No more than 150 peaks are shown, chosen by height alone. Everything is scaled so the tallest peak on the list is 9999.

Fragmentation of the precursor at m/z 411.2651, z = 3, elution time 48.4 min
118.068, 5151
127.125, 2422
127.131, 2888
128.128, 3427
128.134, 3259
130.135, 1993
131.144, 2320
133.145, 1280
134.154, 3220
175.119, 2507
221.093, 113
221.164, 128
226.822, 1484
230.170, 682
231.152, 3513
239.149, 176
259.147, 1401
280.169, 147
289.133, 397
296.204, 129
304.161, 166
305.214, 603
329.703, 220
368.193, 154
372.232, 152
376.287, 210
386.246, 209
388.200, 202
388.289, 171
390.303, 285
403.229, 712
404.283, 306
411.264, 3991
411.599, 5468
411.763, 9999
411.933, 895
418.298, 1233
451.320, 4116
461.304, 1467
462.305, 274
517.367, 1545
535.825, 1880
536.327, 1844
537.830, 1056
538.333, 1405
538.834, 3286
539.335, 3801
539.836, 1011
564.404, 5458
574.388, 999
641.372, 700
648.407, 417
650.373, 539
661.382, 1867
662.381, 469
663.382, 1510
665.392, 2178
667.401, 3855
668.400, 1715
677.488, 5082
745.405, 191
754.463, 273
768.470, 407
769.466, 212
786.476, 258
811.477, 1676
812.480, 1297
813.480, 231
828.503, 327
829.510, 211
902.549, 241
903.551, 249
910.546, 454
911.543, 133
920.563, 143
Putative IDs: {"[+304.2071]-VGLVRVER": "confident, 99%"}
Molecular formula: C48[13C]7H99N15[15N]2O14; Precursor error: +0.1 ppm; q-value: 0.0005; Precursor neutral mass: 1230.773 Da; Residues whose order the peaks leave open: none
Identified fragments: 127.125 is reporter, 127.131 is reporter, 128.128 is reporter, 128.134 is reporter, 130.135 is reporter, 131.144 is reporter, 133.145 is reporter, 134.154 is reporter, 175.119 is y1, 280.169 is y4^2, 304.161 is y2, 305.214 is whole tag, 329.703 is y5^2, 376.287 is a1, 386.246 is y6^2, 403.229 is y3, 404.283 is b1, 411.264 is precursor^3, 411.599 is precursor^3 iso1, 411.933 is precursor^3 iso2, 461.304 is b2, 462.305 is b2 iso1, 574.388 is b3, 641.372 is y5-17, 754.463 is y6-17, 811.477 is y7-17, 812.480 is y7-17 iso1, 813.480 is y7-17 iso2, 828.503 is y7, 829.510 is y7 iso1

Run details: The protease used was trypsin. MS instrument: Orbitrap Fusion Lumos.